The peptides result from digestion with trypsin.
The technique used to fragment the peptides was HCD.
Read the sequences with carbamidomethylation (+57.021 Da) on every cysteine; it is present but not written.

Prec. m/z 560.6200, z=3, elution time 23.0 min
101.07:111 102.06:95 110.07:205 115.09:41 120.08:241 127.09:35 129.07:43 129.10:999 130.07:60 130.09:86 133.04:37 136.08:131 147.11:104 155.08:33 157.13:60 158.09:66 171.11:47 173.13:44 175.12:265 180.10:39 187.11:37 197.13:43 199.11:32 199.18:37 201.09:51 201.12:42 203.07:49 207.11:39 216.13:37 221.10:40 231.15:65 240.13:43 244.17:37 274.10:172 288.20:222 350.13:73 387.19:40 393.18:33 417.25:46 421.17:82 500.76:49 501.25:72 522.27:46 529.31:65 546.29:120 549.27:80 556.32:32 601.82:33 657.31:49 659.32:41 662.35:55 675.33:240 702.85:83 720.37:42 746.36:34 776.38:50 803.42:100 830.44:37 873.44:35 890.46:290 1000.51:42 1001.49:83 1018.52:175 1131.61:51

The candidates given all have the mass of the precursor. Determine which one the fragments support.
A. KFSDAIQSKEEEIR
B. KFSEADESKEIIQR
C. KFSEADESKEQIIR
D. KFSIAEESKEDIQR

Candidate A, KFSDAIQSKEEEIR. Ion matches (b and y): 14 for A, 4 for B, 5 for C and 4 for D.

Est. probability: 0.90
Ions assigned:
m/z 175.12: y1 +R
m/z 288.20: y2 +I
m/z 417.25: y3 +E
m/z 546.29: y4 +E
m/z 675.33: y5 +E
m/z 803.42: y6 +K
m/z 890.46: y7 +S
m/z 1018.52: y8 +Q
m/z 1131.61: y9 +I
m/z 601.82: y10++ +A
m/z 702.85: y12++ +SD
m/z 776.38: y13++ +F
m/z 549.27: b5
m/z 662.35: b6 +I
m/z 158.09: y1-NH3
m/z 657.31: y5-H2O
m/z 1000.51: y8-H2O
m/z 1001.49: y8-NH3
m/z 500.76: y8-H2O++
m/z 501.25: y8-NH3++
m/z 203.07: int. SD
m/z 216.13: int. SK
m/z 274.10: int. SDA
m/z 350.13: int. FSD
m/z 387.19: int. KEE
m/z 421.17: int. FSDA
m/z 101.07: Q immonium
m/z 102.06: E immonium
m/z 120.08: F immonium